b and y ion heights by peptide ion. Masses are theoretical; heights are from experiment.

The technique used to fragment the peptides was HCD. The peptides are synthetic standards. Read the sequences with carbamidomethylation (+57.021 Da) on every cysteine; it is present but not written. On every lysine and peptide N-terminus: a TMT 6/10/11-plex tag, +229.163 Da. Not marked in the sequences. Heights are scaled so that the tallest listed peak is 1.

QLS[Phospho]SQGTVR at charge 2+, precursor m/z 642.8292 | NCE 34
175.119,1.000 "y1"
358.229,0.800 "b1"
647.347,0.620 "y6"
471.313,0.320 "b2"
432.257,0.240 "y4"
274.187,0.130 "y2"
560.315,0.070 "y5"
375.235,0.040 "y3"

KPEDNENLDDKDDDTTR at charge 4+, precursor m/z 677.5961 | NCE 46
377.214,1.000 "y3"
464.779,0.760 "b4^2"
175.119,0.730 "y1"
492.241,0.570 "y4"
607.268,0.460 "y5"
587.428,0.340 "b1"
521.800,0.290 "b5^2"
586.322,0.280 "b6^2"
294.218,0.250 "b1^2"
540.280,0.210 "y7^2"
643.343,0.200 "b7^2"
407.265,0.160 "b3^2"
276.167,0.150 "y2"
597.794,0.140 "y8^2"
722.295,0.140 "y6"
757.399,0.060 "b9^2"
928.550,0.060 "b4"
814.912,0.040 "b10^2"
890.413,0.040 "y13^2"
1079.553,0.040 "y7"
655.307,0.030 "y9^2"
711.849,0.030 "y10^2"
777.723,0.030 "b14^3"
1060.974,0.030 "y16^2"
1194.580,0.030 "y8"
342.744,0.020 "b2^2"
699.885,0.020 "b8^2"
768.871,0.020 "y11^2"
1042.593,0.020 "b5"
1171.636,0.020 "b6"

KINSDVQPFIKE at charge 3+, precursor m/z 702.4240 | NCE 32
508.811,1.000 "b5^2"
622.374,0.630 "b7^2"
862.524,0.350 "y5"
558.345,0.290 "b6^2"
505.318,0.220 "y2"
431.765,0.130 "y5^2"
618.402,0.130 "y3"
765.471,0.070 "y4"
407.781,0.060 "b3^2"
1016.614,0.060 "b5"
1243.741,0.050 "b7"
1115.682,0.040 "b6"
294.218,0.030 "b1^2"
350.760,0.030 "b2^2"
451.297,0.030 "b4^2"
587.428,0.030 "b1"
744.435,0.030 "b9^2"
1089.651,0.030 "y7"
670.901,0.020 "b8^2"
990.582,0.020 "y6"